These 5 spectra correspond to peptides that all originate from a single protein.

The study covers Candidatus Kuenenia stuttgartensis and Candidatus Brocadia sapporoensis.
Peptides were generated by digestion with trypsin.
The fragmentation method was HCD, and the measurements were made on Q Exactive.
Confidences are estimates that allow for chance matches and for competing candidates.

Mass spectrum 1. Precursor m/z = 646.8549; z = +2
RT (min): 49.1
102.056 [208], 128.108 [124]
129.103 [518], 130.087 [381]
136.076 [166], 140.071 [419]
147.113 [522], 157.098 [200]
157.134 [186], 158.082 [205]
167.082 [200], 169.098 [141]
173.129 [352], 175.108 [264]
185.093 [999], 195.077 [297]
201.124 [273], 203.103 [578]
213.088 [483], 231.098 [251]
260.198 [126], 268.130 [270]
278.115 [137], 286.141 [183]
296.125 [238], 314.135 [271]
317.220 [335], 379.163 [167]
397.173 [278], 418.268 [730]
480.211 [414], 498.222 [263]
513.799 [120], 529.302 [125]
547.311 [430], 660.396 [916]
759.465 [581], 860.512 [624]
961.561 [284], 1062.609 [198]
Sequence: ETTTTVLETGLK
Certainty: 0.99
Fragment annotation:
102.06  a1
129.10  y1-H2O
130.09  y1-NH3
147.11  y1
173.13  internal-TV-CO
201.12  internal-TV
203.10  a2
213.09  b2-H2O
231.10  b2
260.20  y2
314.14  b3-H2O
317.22  y3
418.27  y4
529.30  y5-H2O
547.31  y5
660.40  y6
759.47  y7
860.51  y8
961.56  y9
1062.61  y10

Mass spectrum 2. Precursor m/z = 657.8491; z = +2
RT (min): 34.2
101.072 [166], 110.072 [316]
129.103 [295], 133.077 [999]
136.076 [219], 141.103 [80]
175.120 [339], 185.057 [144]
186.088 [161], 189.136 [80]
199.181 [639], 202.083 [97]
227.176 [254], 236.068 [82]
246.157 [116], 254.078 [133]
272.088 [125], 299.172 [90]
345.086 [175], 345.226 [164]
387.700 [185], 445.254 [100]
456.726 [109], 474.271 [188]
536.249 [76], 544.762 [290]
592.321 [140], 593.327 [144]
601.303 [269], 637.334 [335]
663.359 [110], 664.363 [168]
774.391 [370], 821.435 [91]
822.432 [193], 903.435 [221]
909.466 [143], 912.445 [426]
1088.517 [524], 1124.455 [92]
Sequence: ILGQEHYEVAR
Certainty: 0.99
Fragment annotation:
101.07  imm Q
110.07  imm H
136.08  imm Y
175.12  y1
186.09  internal-GQ
199.18  a2
227.18  b2
246.16  y2
299.17  internal-LGQ
345.23  y3
387.70  y6++
474.27  y4
536.25  y9-NH3++
544.76  y9++
601.30  y10++
637.33  y5
774.39  y6
903.44  y7
1088.52  y9

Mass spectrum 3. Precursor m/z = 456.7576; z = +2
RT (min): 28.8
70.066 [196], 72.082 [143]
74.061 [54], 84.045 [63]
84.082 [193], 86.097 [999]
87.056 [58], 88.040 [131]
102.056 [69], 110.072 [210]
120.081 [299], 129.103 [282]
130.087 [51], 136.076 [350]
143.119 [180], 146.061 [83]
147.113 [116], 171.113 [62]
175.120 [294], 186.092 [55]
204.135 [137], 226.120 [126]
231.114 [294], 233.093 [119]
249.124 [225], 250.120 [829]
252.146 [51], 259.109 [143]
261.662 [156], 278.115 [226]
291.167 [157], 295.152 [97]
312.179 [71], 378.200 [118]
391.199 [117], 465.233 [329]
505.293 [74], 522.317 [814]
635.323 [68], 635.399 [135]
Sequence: NYLPIHR
Certainty: 0.85
Fragment annotation:
70.07  imm P
86.10  imm L/I
87.06  a1
110.07  imm H
136.08  imm Y
175.12  y1
250.12  a2
261.66  y4++
278.12  b2
295.15  y2-NH3
312.18  y2
391.20  b3
505.29  y4-NH3
522.32  y4
635.40  y5

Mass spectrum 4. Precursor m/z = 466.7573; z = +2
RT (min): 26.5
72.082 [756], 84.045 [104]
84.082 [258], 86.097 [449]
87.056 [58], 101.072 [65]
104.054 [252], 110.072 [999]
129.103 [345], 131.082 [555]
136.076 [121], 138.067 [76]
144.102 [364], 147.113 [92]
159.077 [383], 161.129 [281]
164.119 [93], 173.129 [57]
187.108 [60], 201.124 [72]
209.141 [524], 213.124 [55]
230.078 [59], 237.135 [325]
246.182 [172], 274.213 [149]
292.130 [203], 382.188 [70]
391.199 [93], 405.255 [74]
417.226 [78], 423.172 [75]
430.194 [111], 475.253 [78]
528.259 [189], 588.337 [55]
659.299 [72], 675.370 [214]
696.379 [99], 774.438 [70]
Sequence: SAVSINDVK
Certainty: 0.99
Fragment annotation:
72.08  imm V
84.08  imm K-NH3
86.10  imm L/I
87.06  imm N
129.10  y1-H2O
131.08  a2
147.11  y1
159.08  b2
246.18  y2
430.19  internal-SIND
475.25  y4
588.34  y5
675.37  y6
774.44  y7

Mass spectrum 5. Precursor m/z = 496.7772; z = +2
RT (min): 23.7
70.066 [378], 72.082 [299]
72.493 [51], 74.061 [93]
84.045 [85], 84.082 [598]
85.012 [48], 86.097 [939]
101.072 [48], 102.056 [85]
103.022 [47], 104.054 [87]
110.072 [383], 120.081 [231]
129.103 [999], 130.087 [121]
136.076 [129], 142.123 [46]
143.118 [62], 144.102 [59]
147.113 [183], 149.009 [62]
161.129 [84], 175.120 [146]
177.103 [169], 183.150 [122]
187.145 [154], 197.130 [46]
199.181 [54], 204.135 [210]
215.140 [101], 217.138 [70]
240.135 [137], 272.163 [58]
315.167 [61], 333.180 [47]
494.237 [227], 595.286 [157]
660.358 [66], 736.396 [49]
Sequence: GFKEVVEGK
Certainty: 0.99
Fragment annotation:
72.08  imm V
84.05  imm E-H2O
84.08  imm K-NH3
102.06  imm E
120.08  imm F
129.10  y1-H2O
130.09  y1-NH3
147.11  y1
177.10  a2
204.14  y2
315.17  y3-H2O
333.18  y3
660.36  y6

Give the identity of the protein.
ATP synthase subunit beta (atpD, Q1Q3H0, Kuenenia stuttgartiensis).

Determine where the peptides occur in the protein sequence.
SAVSINDVK (34-42), NYLPIHR (114-120), ETTTTVLETGLK (129-140), ILGQEHYEVAR (358-368), GFKEVVEGK (436-444).

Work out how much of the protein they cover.
Sequence coverage: 48/471 residues, 10%.